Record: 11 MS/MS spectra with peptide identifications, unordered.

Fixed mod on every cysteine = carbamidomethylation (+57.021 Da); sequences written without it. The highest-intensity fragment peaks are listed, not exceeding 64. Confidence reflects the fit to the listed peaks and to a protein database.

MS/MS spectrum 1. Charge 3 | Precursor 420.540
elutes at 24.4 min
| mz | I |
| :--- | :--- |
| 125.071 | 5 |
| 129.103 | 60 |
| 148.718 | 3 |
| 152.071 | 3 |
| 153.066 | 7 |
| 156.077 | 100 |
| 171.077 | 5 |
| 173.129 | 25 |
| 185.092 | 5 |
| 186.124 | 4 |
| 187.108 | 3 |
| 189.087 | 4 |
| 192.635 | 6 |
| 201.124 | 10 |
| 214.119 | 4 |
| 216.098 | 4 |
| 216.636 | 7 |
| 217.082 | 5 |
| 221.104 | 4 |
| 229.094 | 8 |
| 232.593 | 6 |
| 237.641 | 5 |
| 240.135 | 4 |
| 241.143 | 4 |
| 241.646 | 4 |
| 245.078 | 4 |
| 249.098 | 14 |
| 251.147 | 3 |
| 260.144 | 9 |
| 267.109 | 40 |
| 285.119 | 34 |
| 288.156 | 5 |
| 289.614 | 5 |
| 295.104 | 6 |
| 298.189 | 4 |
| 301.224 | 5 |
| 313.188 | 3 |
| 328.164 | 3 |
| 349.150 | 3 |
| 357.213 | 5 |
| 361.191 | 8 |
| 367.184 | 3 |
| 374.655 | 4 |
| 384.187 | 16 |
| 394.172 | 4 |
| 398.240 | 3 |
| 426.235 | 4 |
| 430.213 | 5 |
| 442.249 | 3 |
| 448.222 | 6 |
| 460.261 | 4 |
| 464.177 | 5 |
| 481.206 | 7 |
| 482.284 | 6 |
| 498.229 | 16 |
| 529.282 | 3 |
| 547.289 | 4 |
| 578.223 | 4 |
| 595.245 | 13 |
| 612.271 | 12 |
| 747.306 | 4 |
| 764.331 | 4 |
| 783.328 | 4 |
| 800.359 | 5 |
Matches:
* MKTVSTNNVEH (very high)
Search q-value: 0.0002
Order not fixed by the main ion series: M1-K2
Annotated peaks: y1+ (156.077) | y2+ (285.119) | y3+ (384.187) | y4+ (498.229) | y5+ (612.271) | y7+ (800.359) | b2+ (260.144) | b3+ (361.191) | b4+ (460.261) | b5+ (547.289) | y2-H2O+ (267.109) | y4-NH3+ (481.206) | y5-NH3+ (595.245) | y7-NH3+ (783.328) | b4-H2O+ (442.249) | b5-H2O+ (529.282) | ST-H2O internal (171.077) | TV-CO internal (173.129) | NV-CO internal (186.124) | VS internal (187.108) | ST internal (189.087) | TV internal (201.124) | NV internal (214.119) | TN internal (216.098) | NN internal (229.094) | TVS internal (288.156) | NNV internal (328.164)

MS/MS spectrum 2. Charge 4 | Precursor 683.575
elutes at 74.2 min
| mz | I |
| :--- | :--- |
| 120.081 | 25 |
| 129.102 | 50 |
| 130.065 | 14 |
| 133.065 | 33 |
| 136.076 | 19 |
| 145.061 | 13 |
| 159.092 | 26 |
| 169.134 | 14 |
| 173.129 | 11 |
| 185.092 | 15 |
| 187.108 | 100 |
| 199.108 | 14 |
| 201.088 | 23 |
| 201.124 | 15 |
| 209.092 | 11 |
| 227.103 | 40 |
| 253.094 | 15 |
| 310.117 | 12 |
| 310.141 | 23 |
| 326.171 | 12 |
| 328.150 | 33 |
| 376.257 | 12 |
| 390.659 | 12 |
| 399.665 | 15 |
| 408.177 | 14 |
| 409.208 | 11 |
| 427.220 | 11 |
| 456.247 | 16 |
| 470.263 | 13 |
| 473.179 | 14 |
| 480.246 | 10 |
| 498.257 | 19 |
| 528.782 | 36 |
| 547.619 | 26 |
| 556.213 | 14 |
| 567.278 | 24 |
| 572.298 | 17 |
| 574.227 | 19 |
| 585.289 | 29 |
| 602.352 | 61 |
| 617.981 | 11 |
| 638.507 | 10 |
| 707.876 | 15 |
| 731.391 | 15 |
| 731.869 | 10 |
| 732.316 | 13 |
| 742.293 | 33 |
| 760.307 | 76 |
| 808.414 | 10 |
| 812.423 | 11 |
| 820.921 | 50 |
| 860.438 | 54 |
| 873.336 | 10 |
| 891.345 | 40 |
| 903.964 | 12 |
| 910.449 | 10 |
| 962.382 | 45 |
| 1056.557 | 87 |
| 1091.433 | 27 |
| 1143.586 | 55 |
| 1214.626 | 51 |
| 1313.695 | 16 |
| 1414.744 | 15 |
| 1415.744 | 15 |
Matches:
* DHGYTWMAEPETVASPVEEPETKK (high)
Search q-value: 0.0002
Order not fixed by the main ion series: D1-H2, P10-E11, P16-V17, P20-E21, T22-K24
Annotated peaks: y3+ (376.257) | y5+ (602.352) | y6+ (731.391) | y7+ (860.438) | y9+ (1056.557) | y9++ (528.782) | y10+ (1143.586) | y10++ (572.298) | y11+ (1214.626) | y12+ (1313.695) | y13+ (1414.744) | y13++ (707.876) | y15++ (820.921) | y15+++ (547.619) | b2+ (253.094) | b3+ (310.117) | b4+ (473.179) | b5+ (574.227) | b6+ (760.307) | b7+ (891.345) | b8+ (962.382) | b9+ (1091.433) | y1-H2O+ (129.102) | b5-H2O+ (556.213) | b6-H2O+ (742.293) | b7-H2O+ (873.336) | a6+ (732.316) | TV-CO internal (173.129) | SP internal (185.092) | EP-CO internal (199.108) | AE internal (201.088) | TV internal (201.124) | EP-H2O internal (209.092) | EP internal (227.103) | PET-H2O internal (310.141) | PVE internal (326.171) | PET internal (328.150) | PETV internal (427.220) | PETK internal (456.247) | PETVA internal (498.257) | PETVAS internal (585.289) | Y immonium (136.076) | W immonium (159.092) | y13+ iso1 (1415.744)

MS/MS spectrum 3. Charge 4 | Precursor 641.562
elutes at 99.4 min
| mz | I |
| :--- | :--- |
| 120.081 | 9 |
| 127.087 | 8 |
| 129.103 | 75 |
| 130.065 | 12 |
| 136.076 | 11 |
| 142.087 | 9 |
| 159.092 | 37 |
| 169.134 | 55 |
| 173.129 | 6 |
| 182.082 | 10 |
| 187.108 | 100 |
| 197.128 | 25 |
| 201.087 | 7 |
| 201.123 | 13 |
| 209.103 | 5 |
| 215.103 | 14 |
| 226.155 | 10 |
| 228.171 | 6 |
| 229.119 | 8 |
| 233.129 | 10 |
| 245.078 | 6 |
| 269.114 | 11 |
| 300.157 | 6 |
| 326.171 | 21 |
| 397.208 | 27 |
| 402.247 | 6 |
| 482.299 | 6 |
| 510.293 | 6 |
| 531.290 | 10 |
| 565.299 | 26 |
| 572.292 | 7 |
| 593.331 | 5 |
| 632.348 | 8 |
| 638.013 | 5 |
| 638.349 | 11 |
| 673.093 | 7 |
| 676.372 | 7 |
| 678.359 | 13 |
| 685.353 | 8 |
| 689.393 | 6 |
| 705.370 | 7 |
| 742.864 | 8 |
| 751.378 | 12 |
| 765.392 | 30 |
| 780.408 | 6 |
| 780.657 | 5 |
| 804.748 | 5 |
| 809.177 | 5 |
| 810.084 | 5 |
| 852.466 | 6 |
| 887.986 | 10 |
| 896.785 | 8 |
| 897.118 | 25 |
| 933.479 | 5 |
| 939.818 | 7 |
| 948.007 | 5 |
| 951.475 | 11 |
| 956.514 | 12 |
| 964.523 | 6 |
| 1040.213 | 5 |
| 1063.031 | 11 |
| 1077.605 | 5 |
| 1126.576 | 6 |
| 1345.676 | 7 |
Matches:
* DEIKQHPFFINDQWSFENLR (high)
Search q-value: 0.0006
Order not fixed by the main ion series: D1-E2, I3-H6, P7-N11, N18-R20
Annotated peaks: y3+ (402.247) | y4+ (531.290) | y5+ (678.359) | y6+ (765.392) | y7+ (951.475) | b2+ (245.078) | b6+ (751.378) | b11++ (685.353) | b12++ (742.864) | F immonium (120.081) | W immonium (159.092)

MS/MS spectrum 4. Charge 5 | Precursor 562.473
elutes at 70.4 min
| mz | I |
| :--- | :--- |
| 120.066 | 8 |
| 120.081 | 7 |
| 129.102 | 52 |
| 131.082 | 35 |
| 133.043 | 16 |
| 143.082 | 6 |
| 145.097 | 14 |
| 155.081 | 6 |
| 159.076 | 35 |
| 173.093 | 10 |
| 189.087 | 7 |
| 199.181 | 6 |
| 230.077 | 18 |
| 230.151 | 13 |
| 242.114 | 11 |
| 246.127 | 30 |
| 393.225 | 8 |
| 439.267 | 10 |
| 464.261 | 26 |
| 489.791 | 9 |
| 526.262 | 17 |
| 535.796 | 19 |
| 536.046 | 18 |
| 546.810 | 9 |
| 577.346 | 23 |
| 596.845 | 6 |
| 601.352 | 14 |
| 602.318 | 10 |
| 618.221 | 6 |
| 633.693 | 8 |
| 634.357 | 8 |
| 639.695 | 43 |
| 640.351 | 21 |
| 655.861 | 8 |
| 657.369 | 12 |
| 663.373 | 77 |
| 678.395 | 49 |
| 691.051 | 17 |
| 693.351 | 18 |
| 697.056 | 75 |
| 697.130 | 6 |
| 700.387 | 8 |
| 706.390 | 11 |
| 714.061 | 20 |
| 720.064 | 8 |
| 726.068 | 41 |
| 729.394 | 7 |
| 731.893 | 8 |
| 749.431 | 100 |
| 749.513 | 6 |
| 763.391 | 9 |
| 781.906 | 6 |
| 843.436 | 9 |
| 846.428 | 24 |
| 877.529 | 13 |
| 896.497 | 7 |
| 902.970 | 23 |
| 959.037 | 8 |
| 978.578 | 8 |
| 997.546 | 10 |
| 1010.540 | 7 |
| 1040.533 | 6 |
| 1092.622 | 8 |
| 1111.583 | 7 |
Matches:
* DNMAEGLCIIEEEKDKTKQKAGEAT (high)
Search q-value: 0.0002
Order not fixed by the main ion series: D1-N2, M3-G6, C8-I9, E12-A24
Annotated peaks: y1+ (120.066) | y14++ (781.906) | y15++ (846.428) | y16++ (902.970) | y16+++ (602.318) | y18+++ (693.351) | b2+ (230.077) | b6+ (618.221) | y2-H2O+ (173.093) | C(cam) immonium (133.043)

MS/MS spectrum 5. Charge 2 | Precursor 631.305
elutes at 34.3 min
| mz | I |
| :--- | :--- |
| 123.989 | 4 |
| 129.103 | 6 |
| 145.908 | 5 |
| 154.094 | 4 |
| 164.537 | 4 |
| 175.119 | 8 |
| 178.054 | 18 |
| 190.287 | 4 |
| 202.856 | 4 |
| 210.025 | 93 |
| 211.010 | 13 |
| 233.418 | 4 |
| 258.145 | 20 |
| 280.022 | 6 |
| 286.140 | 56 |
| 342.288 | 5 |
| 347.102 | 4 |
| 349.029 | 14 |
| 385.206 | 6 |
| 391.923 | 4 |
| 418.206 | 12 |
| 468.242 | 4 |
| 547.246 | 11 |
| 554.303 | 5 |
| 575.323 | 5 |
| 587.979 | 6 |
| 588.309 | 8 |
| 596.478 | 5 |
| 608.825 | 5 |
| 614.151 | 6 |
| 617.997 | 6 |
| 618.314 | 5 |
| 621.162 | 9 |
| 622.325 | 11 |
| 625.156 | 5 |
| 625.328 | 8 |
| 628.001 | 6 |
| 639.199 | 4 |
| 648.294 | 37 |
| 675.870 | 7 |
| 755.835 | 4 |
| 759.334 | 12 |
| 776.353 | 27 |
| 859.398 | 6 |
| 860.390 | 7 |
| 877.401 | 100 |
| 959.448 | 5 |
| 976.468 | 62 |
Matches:
* DGIVTQTENRE (very high)
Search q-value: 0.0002
Order not fixed by the main ion series: D1-I3, N9-E11
Annotated peaks: y3+ (418.206) | y4+ (547.246) | y5+ (648.294) | y6+ (776.353) | y7+ (877.401) | y8+ (976.468) | b3+ (286.140) | b4+ (385.206) | y8-NH3+ (959.448) | b5-H2O+ (468.242) | a3+ (258.145)

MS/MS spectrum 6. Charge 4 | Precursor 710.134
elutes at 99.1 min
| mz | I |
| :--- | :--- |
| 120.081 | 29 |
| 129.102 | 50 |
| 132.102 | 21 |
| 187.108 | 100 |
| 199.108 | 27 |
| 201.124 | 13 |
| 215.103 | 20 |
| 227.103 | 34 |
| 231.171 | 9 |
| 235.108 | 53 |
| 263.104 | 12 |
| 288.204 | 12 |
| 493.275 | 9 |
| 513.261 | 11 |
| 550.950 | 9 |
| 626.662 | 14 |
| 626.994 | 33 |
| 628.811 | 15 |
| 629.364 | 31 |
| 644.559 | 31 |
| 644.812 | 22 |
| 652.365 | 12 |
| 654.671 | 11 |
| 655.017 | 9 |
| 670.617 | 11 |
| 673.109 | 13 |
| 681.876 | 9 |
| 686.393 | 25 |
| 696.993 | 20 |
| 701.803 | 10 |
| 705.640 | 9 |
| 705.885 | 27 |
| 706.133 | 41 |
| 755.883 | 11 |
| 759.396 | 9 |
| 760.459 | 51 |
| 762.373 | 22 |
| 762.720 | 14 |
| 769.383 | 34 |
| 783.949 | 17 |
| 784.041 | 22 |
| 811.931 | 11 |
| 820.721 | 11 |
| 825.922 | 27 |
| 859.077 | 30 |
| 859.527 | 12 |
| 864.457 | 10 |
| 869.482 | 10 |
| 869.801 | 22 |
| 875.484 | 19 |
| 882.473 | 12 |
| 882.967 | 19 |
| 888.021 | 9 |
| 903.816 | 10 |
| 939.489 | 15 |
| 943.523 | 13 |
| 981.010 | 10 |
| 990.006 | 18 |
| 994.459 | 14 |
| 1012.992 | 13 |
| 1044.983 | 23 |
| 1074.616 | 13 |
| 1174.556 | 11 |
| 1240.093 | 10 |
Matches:
* DVDNKSKEEILEHLINTVGKSKEVL (high)
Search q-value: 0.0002
Order not fixed by the main ion series: D1-V2, D3-L11, E12-H13, G19-E23
Annotated peaks: y1+ (132.102) | y2+ (231.171) | y7+ (760.459) | y8+ (859.527) | y10+ (1074.616) | y14++ (783.949) | b2+ (215.103) | b13++ (769.383) | b13+++ (513.261) | b14++ (825.922) | b14+++ (550.950) | b15++ (882.473) | b16++ (939.489) | b16+++ (626.662) | b17++ (990.006) | b23+++ (869.801) | y16-H2O++ (888.021) | b17-H2O++ (981.010) | a2+ (187.108) | p-H2O++++ (705.640) | p-NH3++++ (705.885) | ILEH internal (493.275) | p-NH3++++ iso1 (706.133) | b15++ iso1 (882.967)

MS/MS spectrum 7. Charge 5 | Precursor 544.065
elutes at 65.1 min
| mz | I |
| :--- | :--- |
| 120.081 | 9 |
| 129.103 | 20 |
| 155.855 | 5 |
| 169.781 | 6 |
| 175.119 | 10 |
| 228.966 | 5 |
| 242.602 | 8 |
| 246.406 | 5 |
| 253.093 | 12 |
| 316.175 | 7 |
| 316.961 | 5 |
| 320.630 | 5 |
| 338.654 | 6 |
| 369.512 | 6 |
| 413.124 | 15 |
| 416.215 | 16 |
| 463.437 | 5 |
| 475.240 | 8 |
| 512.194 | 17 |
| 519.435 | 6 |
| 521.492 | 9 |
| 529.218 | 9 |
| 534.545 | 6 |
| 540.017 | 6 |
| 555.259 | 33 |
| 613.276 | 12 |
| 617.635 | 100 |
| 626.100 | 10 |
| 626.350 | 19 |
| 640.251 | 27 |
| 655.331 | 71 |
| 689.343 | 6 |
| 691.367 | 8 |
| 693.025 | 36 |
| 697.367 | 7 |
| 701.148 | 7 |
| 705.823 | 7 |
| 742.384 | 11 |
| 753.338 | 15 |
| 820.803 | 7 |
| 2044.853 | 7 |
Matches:
* DHCVQILGGRGLSVDYDAERHYR (very high)
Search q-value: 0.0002
Order not fixed by the main ion series: D1-H2, G8-L12, S13-D15, Y16-D17, A18-E19, H21-Y22
Annotated peaks: y1+ (175.119) | y3+ (475.240) | y4++ (316.175) | y6++ (416.215) | y8++ (555.259) | y11++ (705.823) | y16+++ (617.635) | y17+++ (655.331) | y18+++ (693.025) | b2+ (253.093) | b3+ (413.124) | b4+ (512.194) | b5+ (640.251) | b5++ (320.630) | b6+ (753.338)

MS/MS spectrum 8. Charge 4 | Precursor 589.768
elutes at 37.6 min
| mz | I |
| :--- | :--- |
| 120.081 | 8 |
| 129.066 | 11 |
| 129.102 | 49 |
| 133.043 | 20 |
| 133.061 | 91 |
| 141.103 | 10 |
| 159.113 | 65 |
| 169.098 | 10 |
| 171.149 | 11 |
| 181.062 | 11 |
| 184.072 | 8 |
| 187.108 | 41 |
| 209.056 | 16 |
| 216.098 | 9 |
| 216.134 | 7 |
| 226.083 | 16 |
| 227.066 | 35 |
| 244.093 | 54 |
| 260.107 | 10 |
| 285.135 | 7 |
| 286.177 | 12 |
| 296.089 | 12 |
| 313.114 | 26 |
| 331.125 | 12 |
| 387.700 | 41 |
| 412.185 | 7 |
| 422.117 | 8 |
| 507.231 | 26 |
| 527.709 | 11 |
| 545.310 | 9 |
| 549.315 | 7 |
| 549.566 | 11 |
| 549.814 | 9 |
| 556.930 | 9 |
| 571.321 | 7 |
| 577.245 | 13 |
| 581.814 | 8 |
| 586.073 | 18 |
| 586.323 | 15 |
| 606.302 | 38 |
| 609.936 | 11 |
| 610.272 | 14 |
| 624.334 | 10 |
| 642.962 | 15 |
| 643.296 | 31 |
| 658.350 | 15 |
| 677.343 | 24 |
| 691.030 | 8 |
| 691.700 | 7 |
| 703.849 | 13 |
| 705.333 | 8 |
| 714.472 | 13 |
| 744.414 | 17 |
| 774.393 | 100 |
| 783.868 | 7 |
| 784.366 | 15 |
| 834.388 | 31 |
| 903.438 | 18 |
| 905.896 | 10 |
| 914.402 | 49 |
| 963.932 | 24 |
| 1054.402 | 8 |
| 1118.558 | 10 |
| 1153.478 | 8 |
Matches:
* DQSVVCTCCKSKEPAVARCT (very high)
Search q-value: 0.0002
Order not fixed by the main ion series: D1-Q2, C9-K10, S11-K12, A17-T20
Annotated peaks: y4+ (507.231) | y5+ (606.302) | y6+ (677.343) | y7+ (774.393) | y7++ (387.700) | y8+ (903.438) | y10+ (1118.558) | y12++ (703.849) | y13++ (783.868) | y14++ (834.388) | y15++ (914.402) | y15+++ (609.936) | y16++ (963.932) | y16+++ (642.962) | b2+ (244.093) | b3+ (331.125) | y15-NH3++ (905.896) | b2-H2O+ (226.083) | b2-NH3+ (227.066) | b3-H2O+ (313.114) | b4-H2O+ (412.185) | a2+ (216.098) | PA-CO internal (141.103) | SV-CO internal (159.113) | PA internal (169.098) | SV internal (187.108) | KS internal (216.134) | VC internal (260.107) | SVV internal (286.177) | CTC internal (422.117) | C(cam) immonium (133.043) | y15+++ iso1 (610.272) | y16+++ iso1 (643.296)

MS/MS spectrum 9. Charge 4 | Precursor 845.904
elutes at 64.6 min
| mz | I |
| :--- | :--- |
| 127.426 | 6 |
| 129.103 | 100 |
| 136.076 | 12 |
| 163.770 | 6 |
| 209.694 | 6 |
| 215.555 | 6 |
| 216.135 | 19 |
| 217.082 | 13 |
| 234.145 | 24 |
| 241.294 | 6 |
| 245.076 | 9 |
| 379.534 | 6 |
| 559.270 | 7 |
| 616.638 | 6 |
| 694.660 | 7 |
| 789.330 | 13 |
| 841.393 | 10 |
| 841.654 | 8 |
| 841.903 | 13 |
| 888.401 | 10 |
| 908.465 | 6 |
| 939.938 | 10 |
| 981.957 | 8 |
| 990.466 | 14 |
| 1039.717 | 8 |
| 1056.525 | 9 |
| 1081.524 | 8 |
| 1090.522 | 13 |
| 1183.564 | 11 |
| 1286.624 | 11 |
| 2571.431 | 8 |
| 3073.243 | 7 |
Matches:
* DESKVDDVKNASITYNSEVTESKYEDSLKS (high)
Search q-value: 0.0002
Order not fixed by the main ion series: D1-E2, S3-V5, K9-A11, S12-I13, Y15-V19, T20-E21, S22-K23, Y24-L28, K29-S30
Annotated peaks: y2+ (234.145) | y7+ (841.393) | y9+ (1056.525) | y11+ (1286.624) | y16++ (939.938) | y17++ (990.466) | y19++ (1090.522) | b2+ (245.076) | b5+ (559.270) | b7+ (789.330) | b8+ (888.401) | y2-H2O+ (216.135) | y17-NH3++ (981.957) | y19-H2O++ (1081.524) | b11-H2O+ (1183.564) | a2+ (217.082) | p-NH3++++ (841.654) | Y immonium (136.076) | p-NH3++++ iso1 (841.903)

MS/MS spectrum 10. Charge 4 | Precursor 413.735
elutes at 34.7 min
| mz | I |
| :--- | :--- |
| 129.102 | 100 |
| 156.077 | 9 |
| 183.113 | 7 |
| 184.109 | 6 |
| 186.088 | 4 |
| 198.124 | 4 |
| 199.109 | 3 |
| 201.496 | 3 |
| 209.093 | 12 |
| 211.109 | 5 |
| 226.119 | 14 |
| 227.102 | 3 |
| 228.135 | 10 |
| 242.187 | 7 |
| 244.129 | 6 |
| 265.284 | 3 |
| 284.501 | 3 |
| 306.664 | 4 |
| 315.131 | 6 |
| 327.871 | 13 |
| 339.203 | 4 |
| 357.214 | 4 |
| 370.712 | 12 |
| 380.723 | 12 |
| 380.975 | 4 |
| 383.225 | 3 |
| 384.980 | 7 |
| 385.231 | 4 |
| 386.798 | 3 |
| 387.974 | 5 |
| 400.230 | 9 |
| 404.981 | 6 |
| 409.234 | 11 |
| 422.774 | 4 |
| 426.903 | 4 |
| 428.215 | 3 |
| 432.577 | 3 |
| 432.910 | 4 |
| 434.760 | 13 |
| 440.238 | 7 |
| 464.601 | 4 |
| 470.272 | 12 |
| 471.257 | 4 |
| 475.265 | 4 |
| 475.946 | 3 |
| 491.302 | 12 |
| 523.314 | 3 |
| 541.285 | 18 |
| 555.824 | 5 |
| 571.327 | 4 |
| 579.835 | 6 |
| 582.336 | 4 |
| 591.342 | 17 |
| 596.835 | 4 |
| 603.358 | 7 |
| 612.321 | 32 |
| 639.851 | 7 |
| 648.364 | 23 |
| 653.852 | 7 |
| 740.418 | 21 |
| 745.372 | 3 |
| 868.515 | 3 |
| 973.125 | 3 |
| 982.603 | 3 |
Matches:
* DKLNAELKKATGRAH (very high)
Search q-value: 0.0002
Order not fixed by the main ion series: G12-R13
Annotated peaks: y1+ (156.077) | y4+ (440.238) | y5+ (541.285) | y6+ (612.321) | y6++ (306.664) | y7+ (740.418) | y7++ (370.712) | y8+ (868.515) | y8++ (434.760) | y9++ (491.302) | y9+++ (327.871) | y10++ (555.824) | y11++ (591.342) | y12++ (648.364) | y12+++ (432.577) | y13+++ (470.272) | y14++++ (384.980) | b2+ (244.129) | b3+ (357.214) | b4+ (471.257) | b13+++ (475.946) | y11-H2O++ (582.336) | y12-NH3++ (639.851) | b2-H2O+ (226.119) | b2-NH3+ (227.102) | b3-H2O+ (339.203) | p-H2O++++ (409.234) | NA internal (186.088) | LN internal (228.135) | KL internal (242.187) | NAE internal (315.131) | LNAE internal (428.215) | y14++++ iso1 (385.231) | y12+++ iso1 (432.910)

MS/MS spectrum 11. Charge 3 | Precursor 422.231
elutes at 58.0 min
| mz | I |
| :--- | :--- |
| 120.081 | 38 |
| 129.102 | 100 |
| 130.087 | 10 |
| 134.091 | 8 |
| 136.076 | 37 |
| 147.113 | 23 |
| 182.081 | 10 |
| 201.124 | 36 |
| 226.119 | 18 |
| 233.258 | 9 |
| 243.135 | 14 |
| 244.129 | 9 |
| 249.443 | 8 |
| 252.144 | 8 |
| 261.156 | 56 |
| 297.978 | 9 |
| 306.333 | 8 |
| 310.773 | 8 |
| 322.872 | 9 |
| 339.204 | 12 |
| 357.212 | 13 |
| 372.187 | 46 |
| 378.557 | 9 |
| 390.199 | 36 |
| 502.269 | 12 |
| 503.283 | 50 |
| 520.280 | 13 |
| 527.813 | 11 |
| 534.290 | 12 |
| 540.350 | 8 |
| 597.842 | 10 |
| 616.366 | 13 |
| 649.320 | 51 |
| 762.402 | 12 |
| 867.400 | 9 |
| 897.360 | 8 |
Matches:
* DLKYEIIENK (very high)
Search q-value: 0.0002
Order not fixed by the main ion series: D1-K3
Annotated peaks: y1+ (147.113) | y2+ (261.156) | y3+ (390.199) | y4+ (503.283) | y4++ (252.144) | y5+ (616.366) | b3+ (357.212) | b4+ (520.280) | b5+ (649.320) | b6+ (762.402) | y1-H2O+ (129.102) | y1-NH3+ (130.087) | y2-NH3+ (244.129) | y3-H2O+ (372.187) | b3-H2O+ (339.204) | b4-H2O+ (502.269) | a2+ (201.124) | EI internal (243.135) | LKYE internal (534.290) | Y immonium (136.076)

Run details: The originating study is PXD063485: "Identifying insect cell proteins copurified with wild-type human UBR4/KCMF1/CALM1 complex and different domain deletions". The origin of the sample is Trichoplusia ni. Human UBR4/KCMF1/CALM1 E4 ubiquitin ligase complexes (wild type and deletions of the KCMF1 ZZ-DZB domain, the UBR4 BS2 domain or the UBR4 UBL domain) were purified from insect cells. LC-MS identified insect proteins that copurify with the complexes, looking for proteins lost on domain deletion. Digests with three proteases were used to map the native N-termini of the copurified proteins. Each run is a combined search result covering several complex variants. Complexes overexpressed in High Five cells, purified by HisTrap and size-exclusion chromatography; in-solution urea denaturation, DTT/IAA, digestion with trypsin, LysC or AspN (semi-specific N-terminal search); Orbitrap Exploris 480. The sample: strain: High Five cells; material: purified recombinant human UBR4/KCMF1/CALM1 complex with copurified insect proteins; extract: HisTrap affinity and size-exclusion purification. Enzyme: Asp-N. Instrument: Orbitrap Exploris 480, HCD.